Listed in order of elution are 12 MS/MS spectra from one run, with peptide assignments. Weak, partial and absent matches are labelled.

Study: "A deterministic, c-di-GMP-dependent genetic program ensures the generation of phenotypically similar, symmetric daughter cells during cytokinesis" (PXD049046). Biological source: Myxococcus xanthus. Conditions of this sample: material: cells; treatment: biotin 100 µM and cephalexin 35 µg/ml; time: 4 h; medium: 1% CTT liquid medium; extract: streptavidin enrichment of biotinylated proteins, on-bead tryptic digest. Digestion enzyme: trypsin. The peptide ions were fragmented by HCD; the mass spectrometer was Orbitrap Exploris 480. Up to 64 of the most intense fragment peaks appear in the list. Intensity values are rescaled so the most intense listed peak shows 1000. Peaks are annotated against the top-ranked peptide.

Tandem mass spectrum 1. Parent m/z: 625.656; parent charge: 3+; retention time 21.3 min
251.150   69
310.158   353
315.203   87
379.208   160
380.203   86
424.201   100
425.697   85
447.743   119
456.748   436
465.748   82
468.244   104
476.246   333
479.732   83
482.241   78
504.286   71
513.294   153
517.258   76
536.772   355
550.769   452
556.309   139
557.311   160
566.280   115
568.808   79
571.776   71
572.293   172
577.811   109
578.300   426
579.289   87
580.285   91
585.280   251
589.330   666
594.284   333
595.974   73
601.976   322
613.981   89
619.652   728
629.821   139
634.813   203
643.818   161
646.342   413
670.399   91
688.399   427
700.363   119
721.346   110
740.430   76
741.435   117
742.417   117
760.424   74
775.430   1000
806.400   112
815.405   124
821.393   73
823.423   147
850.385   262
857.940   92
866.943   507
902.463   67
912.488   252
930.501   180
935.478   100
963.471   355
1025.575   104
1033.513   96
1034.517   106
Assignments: 476.246 y4+, 589.330 y5+, 688.399 y6+, 775.430 y7+, 912.488 y8+, 456.748 y8++, 1025.575 y9+, 513.294 y9++, 577.811 y10++, 646.342 y11++, 823.423 y12++, 866.943 y13++, 578.300 y13+++, 902.463 y14++, 601.976 y14+++, 721.346 b5+, 850.385 b6+, 425.697 b6++, 963.471 b7+, 482.241 b7++, 550.769 b8++, 594.284 b9++, 643.818 b10++, 700.363 b11++, 815.405 b13++, 447.743 y8-H2O++, 504.286 y9-H2O++, 568.808 y10-H2O++, 857.940 y13-H2O++, 566.280 b4-H2O+, 585.280 b9-H2O++, 634.813 b10-H2O++, 806.400 b13-H2O++, 935.478 a7+, 619.652 p-H2O+++, 251.150 internal IH
Assignment: AASK[Biotin]HEIHSVLTEAR
Probability correct: 90%
Not ruled out: none
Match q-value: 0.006
Order taken from the database: T12-E13, A14-R15

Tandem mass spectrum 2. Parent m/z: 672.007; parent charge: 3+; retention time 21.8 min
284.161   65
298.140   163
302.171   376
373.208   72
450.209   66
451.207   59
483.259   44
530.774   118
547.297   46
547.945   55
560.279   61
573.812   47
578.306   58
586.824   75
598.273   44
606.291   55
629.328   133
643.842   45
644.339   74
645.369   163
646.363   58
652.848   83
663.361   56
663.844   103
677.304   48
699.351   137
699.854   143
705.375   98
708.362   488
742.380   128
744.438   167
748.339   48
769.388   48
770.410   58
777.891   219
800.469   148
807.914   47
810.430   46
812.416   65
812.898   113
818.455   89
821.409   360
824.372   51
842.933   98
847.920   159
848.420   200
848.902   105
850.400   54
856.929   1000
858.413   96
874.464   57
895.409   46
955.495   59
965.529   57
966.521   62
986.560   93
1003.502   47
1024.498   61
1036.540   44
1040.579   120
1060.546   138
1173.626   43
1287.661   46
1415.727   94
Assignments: 302.171 y3+, 373.208 y4+, 450.209 b5+, 606.291 b7+, 705.375 b8+, 818.455 b9+, 965.529 b10+, 483.259 b10++, 1036.540 b11+, 1287.661 b13+, 644.339 b13++, 1415.727 b14+, 708.362 b14++, 821.409 b16++, 856.929 b17++, 284.161 y3-H2O+, 842.933 y16-NH3++, 699.351 b14-H2O++, 699.854 b14-NH3++, 812.416 b16-H2O++, 812.898 b16-NH3++, 847.920 b17-H2O++, 848.420 b17-NH3++, 578.306 a7+, 298.140 internal PEA, 451.207 internal ANHQ, 547.297 internal PGHGVV
Assignment: ASPGHGVVLFANHQPEAPVS
Probability correct: 99%
Not ruled out: none
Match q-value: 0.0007
Order taken from the database: A1-H5, G6-V7, N12-H13, P15-E16, P18-S20

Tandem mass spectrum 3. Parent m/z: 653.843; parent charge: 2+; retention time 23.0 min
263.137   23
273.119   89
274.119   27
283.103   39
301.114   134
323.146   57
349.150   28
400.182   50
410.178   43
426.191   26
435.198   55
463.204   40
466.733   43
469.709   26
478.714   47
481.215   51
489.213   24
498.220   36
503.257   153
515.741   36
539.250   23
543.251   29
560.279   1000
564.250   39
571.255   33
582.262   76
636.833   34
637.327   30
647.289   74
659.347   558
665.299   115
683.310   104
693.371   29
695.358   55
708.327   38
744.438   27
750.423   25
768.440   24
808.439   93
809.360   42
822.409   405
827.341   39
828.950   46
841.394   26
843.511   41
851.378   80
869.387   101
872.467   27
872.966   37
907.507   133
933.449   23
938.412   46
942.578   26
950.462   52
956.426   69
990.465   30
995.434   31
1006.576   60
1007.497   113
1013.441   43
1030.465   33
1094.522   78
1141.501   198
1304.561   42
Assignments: 539.250 y4+, 695.358 y5+, 808.439 y6+, 907.507 y7+, 1006.576 y8+, 301.114 b3+, 400.182 b4+, 768.440 b7+, 744.438 y6-CH4SO+, 843.511 y7-CH4SO+, 942.578 y8-CH4SO+, 283.103 b3-H2O+, 750.423 b7-H2O+, 273.119 a3+
Assignment: DGQVVIRPIM[Oxidation]Y
Probability correct: 80%
Not ruled out: none

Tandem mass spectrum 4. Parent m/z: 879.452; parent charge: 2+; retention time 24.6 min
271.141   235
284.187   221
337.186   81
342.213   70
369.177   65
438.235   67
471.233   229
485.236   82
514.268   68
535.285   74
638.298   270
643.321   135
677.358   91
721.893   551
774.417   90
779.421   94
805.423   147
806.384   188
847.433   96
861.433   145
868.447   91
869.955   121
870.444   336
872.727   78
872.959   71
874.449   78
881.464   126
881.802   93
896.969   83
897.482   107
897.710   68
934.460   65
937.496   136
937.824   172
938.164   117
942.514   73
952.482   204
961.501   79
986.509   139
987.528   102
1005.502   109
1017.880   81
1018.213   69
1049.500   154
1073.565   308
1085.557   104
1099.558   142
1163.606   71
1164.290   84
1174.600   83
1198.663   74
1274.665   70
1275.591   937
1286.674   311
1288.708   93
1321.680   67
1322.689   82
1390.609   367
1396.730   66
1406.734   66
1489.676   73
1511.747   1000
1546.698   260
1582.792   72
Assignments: 805.423 y7+, 934.460 y8+, 1005.502 y9+, 1286.674 y12+, 721.893 y13++, 471.233 b5+, 952.482 b10+, 1099.558 b11+, 1396.730 b14+, 1511.747 b15+, 1582.792 b16+, 869.955 p-H2O++, 870.444 p-NH3++
Assignment: GAADRPALAEFPSLDAR at M+1
Probability correct: 99%
Not ruled out: none
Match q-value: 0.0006
Order taken from the database: G1-D4, P6-L8, P12-L14

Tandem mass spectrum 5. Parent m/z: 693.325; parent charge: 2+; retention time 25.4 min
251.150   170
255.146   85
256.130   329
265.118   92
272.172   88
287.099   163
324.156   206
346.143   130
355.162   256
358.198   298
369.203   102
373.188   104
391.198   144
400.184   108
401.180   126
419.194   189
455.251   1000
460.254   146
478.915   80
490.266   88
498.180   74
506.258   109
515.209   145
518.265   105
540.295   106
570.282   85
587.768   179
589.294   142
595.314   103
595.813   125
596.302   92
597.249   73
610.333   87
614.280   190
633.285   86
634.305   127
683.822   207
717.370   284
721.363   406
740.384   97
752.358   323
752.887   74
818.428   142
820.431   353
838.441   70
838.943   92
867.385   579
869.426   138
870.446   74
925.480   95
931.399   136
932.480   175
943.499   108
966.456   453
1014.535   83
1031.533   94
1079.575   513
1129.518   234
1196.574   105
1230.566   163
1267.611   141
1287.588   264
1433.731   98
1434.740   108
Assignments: 358.198 y3+, 455.251 y4+, 570.282 y5+, 287.099 b3+, 400.184 b4+, 515.209 b5+, 614.280 b6+, 931.399 b9+, 1196.574 y11-NH3+, 498.180 b5-NH3+, 597.249 b6-NH3+, 324.156 internal PPE
Assignment: N[Deamidated]GNLDVTTDPPEL
Probability correct: 55%
Not ruled out: NGN[Deamidated]LDVTTDPPEL (prob. 40%)

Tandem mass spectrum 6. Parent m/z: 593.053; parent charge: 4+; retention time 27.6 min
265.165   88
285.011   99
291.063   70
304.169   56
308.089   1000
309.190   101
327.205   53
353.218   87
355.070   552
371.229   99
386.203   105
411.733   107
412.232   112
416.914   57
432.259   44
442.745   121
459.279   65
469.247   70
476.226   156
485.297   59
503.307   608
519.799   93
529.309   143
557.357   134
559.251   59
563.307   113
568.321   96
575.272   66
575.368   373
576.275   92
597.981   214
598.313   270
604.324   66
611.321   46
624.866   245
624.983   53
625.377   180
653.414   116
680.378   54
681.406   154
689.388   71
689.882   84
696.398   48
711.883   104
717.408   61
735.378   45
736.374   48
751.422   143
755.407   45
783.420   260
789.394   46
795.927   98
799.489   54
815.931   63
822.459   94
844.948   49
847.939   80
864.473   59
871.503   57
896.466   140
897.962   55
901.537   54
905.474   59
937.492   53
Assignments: 476.226 y4+, 604.324 y5+, 717.408 y6+, 901.537 y8+, 519.799 y9++, 624.866 y11++, 416.914 y11+++, 689.388 y12++, 783.420 y14++, 847.939 y15++, 896.466 y16++, 597.981 y16+++, 735.378 y20+++, 576.275 b5+, 412.232 y4-CH4SO+, 653.414 y6-CH4SO+, 680.378 y12-H2O++, 751.422 y14-CH4SO++, 864.473 y16-CH4SO++, 559.251 b5-NH3+, 937.492 b17-H2O++, 598.313 y16+++ iso1
Assignment: YAINNPEGMEPLHALLKPGM[Oxidation]R at M+2
Probability correct: 55%
Not ruled out: YAINNPEGMEPLHALLKP[Oxidation]GMR at M+2 (prob. 30%); YAIN[Deamidated]NPEGMEPLHALLKPGM[Oxidation]R at M+1 (prob. 5%); YAINN[Deamidated]PEGMEPLHALLKPGM[Oxidation]R at M+1 (prob. 5%)

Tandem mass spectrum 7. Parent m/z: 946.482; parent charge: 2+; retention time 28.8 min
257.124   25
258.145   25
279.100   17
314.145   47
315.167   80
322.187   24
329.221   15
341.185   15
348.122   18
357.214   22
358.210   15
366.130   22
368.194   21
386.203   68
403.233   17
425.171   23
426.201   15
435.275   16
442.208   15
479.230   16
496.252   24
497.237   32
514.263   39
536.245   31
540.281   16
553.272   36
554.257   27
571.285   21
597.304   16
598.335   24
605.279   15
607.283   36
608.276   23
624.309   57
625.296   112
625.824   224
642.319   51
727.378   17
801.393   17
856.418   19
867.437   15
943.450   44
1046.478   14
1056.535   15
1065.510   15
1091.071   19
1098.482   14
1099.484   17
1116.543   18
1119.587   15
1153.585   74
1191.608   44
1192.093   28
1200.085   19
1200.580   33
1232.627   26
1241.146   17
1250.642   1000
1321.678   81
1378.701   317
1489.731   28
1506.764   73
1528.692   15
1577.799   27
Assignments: 322.187 y2+, 435.275 y3+, 598.335 y4+, 727.378 y5+, 856.418 y6+, 943.450 y7+, 1056.535 y8+, 1153.585 y9+, 1250.642 y10+, 625.824 y10++, 1321.678 y11+, 1378.701 y12+, 1506.764 y13+, 1577.799 y14+, 315.167 b3+, 386.203 b4+, 514.263 b5+, 571.285 b6+, 642.319 b7+, 1232.627 y10-H2O+, 1489.731 y13-NH3+, 368.194 b4-H2O+, 496.252 b5-H2O+, 497.237 b5-NH3+, 553.272 b6-H2O+, 554.257 b6-NH3+, 624.309 b7-H2O+, 625.296 b7-NH3+, 358.210 a4+, 257.124 internal AQG, 314.145 internal NAQ
Assignment: SLNAQGAPPLSEEYLFR
Probability correct: 99%
Not ruled out: none
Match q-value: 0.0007
Order taken from the database: S1-N3, F16-R17

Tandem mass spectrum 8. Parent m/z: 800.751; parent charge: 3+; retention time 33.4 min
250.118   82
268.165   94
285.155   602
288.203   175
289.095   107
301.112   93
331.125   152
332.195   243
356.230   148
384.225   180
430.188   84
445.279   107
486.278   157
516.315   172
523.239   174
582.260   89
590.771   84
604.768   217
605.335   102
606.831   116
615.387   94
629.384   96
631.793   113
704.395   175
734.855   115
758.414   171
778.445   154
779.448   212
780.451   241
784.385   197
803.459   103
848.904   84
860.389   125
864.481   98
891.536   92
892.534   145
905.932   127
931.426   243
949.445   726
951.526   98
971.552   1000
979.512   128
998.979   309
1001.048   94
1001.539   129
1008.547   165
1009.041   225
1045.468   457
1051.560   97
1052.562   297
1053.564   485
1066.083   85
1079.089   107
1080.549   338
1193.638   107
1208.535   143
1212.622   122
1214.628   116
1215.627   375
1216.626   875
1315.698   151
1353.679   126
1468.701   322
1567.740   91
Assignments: 629.384 y6+, 758.414 y7+, 1212.622 y11+, 1001.048 y19++, 1079.089 y21++, 301.112 b3+
Assignment: N[Deamidated]QGVIGLHPGTIPDEIEAGLNVR
Probability correct: 40%
Not ruled out: none

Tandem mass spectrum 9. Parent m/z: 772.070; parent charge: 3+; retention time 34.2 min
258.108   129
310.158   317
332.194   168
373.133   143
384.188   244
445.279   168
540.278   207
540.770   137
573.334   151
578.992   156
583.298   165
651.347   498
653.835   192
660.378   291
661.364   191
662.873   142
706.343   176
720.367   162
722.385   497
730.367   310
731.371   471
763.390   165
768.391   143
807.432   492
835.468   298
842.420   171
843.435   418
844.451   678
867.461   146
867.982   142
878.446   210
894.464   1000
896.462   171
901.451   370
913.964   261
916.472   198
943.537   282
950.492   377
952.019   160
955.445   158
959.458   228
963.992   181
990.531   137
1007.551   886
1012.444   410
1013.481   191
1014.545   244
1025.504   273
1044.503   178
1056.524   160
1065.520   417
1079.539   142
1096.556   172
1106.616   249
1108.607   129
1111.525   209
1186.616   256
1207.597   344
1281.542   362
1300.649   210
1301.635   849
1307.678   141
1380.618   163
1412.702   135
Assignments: 332.194 y3+, 445.279 y4+, 573.334 y5+, 660.378 y6+, 807.432 y7+, 894.464 y8+, 1007.551 y9+, 1106.616 y10+, 384.188 b4+, 651.347 b7+, 722.385 b8+, 835.468 b9+, 950.492 b10+, 1079.539 b11+, 1207.597 b12+, 990.531 y9-NH3+, 731.371 y13-NH3++, 373.133 internal DEQ
Assignment: TPNAPAVALDEQVLSFSQLNAK at M+1
Probability correct: 90%
Not ruled out: none
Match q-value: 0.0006
Order taken from the database: T1-A4, P5-V7, N20-K22

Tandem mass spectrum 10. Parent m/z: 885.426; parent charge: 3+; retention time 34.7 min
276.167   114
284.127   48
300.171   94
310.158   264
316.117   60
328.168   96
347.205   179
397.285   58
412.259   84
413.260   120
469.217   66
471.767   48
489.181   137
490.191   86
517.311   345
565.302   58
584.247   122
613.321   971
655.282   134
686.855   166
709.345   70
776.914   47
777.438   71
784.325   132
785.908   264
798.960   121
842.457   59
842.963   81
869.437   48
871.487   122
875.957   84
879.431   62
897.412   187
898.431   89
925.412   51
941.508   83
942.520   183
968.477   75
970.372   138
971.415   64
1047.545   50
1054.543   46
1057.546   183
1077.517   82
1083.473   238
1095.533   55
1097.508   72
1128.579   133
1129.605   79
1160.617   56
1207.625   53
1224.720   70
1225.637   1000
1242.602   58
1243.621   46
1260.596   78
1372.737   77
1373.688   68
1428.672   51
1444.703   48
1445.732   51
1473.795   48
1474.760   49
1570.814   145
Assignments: 276.167 y2+, 347.205 y3+, 517.311 y5+, 871.487 y6+, 942.520 y7+, 471.767 y7++, 1057.546 y8+, 1128.579 y9+, 1225.637 y10+, 613.321 y10++, 686.855 y11++, 1570.814 y13+, 785.908 y13++, 842.457 y14++, 284.127 b3+, 655.282 b6+, 1083.473 b10+, 1097.508 b19++, 1207.625 y10-H2O+, 776.914 y13-H2O++, 879.431 p-NH3+++, 316.117 internal DAE, 469.217 internal PQGW, 584.247 internal PQGWD, 842.963 y14++ iso1
Assignment: DAPQGWDAELPTFPADAK[Biotin]GLATR at M+1
Probability correct: 90%
Not ruled out: none
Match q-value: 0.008
Order taken from the database: D1-P3, Q4-W6, D7-E9, P11-T12, T22-R23

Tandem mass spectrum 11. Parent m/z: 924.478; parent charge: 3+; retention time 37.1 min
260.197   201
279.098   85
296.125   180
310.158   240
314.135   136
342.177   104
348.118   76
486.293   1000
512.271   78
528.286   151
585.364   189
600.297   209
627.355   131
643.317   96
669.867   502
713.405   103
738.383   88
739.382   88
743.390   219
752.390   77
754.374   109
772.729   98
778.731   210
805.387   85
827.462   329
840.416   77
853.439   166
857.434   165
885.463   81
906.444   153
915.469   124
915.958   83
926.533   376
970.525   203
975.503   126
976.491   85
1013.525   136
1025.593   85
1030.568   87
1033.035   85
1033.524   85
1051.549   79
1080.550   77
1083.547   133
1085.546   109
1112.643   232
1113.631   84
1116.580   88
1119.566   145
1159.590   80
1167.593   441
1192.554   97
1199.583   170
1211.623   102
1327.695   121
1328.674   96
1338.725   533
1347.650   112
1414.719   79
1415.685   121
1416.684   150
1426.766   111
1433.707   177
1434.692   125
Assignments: 260.197 y2+, 486.293 y4+, 585.364 y5+, 827.462 y7+, 926.533 y8+, 1025.593 y9+, 1112.643 y10+, 1338.725 y12+, 669.867 y12++, 743.390 b4+, 857.434 b5+, 970.525 b6+, 1199.583 b8+, 600.297 b8++, 840.416 b5-NH3+, 1415.685 b10-H2O+, 296.125 internal SPE-H2O, 314.135 internal SPE, 342.177 internal NLN, 512.271 internal PESVV, 1416.684 b10-H2O+ iso1
Assignment: LQFK[Biotin]NLNDFSPESVVNQVPELK
Probability correct: 90%
Not ruled out: none
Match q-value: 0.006
Order taken from the database: L1-K4, N7-D8, F9-S10, P11-E12, N16-Q17, P19-E20, L21-K22

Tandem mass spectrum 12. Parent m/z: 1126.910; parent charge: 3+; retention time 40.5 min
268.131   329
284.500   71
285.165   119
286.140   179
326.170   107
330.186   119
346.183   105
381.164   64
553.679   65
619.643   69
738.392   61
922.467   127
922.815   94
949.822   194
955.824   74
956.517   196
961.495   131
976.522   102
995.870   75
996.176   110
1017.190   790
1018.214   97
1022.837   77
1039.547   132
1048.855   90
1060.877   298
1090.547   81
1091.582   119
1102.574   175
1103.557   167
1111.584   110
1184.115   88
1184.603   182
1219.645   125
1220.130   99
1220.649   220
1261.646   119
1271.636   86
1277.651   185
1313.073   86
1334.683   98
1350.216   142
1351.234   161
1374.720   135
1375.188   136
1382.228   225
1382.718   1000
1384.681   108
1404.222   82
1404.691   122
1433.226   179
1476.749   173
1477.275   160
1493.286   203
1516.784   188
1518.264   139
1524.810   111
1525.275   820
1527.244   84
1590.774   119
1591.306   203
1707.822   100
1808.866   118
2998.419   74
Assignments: 976.522 y8+, 1219.645 y10+, 1476.749 y12+, 1707.822 y14+, 1808.866 y15+, 961.495 y16++, 1184.603 y20++, 1220.130 y21++, 1277.651 y22++, 1382.718 y24++, 1433.226 y25++, 1525.275 y27++, 1017.190 y27+++, 1590.774 y28++, 330.186 b3+, 1516.784 y27-NH3++, 922.467 b9-H2O+, 268.131 internal PST-H2O, 286.140 internal PST, 326.170 internal PLD
Assignment: VVMPSTPLDAYGLLITAC[Carbamidomethyl]QEKN[Deamidated]PVM[Oxidation]FLEPK
Probability correct: 85%
Not ruled out: none
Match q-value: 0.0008
Order taken from the database: P4-S5, P7-L8, Y11-L14, A17-C18, Q19-E20, K21-N22, P23-K30